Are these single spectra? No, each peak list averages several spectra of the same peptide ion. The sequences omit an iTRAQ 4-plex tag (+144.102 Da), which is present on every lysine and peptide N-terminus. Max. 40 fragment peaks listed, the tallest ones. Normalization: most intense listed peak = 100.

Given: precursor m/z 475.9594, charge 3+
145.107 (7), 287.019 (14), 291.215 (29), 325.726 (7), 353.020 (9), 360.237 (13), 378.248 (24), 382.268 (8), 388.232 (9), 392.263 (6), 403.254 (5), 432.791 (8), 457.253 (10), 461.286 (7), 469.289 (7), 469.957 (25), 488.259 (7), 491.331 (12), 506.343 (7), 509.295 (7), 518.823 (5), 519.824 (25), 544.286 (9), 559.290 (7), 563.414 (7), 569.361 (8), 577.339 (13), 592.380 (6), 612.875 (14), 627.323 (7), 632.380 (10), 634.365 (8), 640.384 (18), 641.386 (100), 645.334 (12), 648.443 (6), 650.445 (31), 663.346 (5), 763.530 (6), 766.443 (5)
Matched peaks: y1 +K = 291.215; y2 +K = 563.414; y3 +S = 650.445; y3^2 = 325.726; y4 +I = 763.530; y4^2 = 382.268; y5^2 +T = 432.791; y7^2 +SS = 519.824; y8^2 +V = 569.361; y9^2 +S = 612.875; b3 +GSV = 388.232; b6 +SST = 663.346; b4-H2O = 457.253; b5-H2O = 544.286; b6-H2O = 645.334; a3 = 360.237; prec-H2O^3 = 469.957; whole tag = 145.107
Proposed sequence: GSVSSTISKK (firm, 99%)
Calculated mass: 1424.8564 Da; Bond coverage: 8 of 9; Residues whose order the peaks leave open: none

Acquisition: Organism: Plasmodium falciparum. Peptide fragmentation: HCD.